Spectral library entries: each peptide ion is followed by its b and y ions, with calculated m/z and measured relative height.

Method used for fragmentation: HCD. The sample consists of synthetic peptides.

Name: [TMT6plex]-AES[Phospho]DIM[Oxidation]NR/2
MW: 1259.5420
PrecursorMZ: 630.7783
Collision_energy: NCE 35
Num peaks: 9
175.119 54 y1
289.162 20 y2
301.207 17 b1
430.250 25 b2
436.197 15 y3
549.281 100 y4
664.308 10 y5
712.275 41 b4
825.359 22 b5

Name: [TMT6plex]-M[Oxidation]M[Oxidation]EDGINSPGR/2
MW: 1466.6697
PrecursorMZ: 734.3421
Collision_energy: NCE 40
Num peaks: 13
175.119 19 y1
232.140 1 y2
329.193 28 y3
377.206 7 b1
416.225 13 y4
530.268 7 y5
643.352 3 y6
700.374 100 y7
768.311 1 b4
815.401 12 y8
825.332 3 b5
944.443 7 y9
1091.479 1 y10

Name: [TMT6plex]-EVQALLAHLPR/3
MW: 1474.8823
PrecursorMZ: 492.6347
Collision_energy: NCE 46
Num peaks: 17
175.119 26 y1
261.661 13 y4²⁺
272.172 41 y2
297.180 2 y5²⁺
359.213 53 b1
385.256 20 y3
458.281 58 b2
522.315 19 y4
559.346 3 y10²⁺
586.340 100 b3
593.352 25 y5
657.377 65 b4
706.436 15 y6
770.461 14 b5
819.520 3 y7
883.545 2 b6
890.557 2 y8

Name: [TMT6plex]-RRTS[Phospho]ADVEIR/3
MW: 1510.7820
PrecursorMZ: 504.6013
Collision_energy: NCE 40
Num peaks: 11
175.119 100 y1
271.690 16 b2²⁺
288.203 81 y2
386.271 7 b1
417.246 13 y3
498.745 26 b6²⁺
516.314 64 y4
548.279 8 b7²⁺
612.800 10 b8²⁺
631.341 15 y5
702.378 15 y6

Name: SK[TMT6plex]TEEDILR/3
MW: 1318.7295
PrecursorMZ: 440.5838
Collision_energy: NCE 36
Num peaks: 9
175.119 52 y1
288.203 23 y2
401.287 41 y3
445.297 100 b2
516.314 44 y4
546.345 23 b3
645.357 59 y5
774.399 23 y6
875.447 8 y7

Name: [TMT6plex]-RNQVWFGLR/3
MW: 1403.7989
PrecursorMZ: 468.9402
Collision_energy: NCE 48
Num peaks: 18
175.119 100 y1
193.639 24 b1²⁺
250.661 22 b2²⁺
288.203 6 y2
314.690 34 b3²⁺
345.224 25 y3
364.224 21 b4²⁺
386.271 10 b1
457.264 12 b5²⁺
492.293 41 y4
500.314 63 b2
530.798 3 b6²⁺
559.309 3 b7²⁺
628.373 10 b3
678.372 21 y5
727.441 9 b4
777.441 3 y6
913.521 3 b5

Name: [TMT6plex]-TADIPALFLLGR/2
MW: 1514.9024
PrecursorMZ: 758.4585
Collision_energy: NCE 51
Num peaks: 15
175.119 25 y1
232.140 8 y2
331.218 16 b1
345.224 6 y3
402.255 14 b2
458.309 4 y4
517.282 100 b3
605.377 3 y5
630.366 37 b4
718.461 1 y6
727.419 8 b5
798.456 17 b6
886.551 3 y8
911.540 3 b7
999.635 4 y9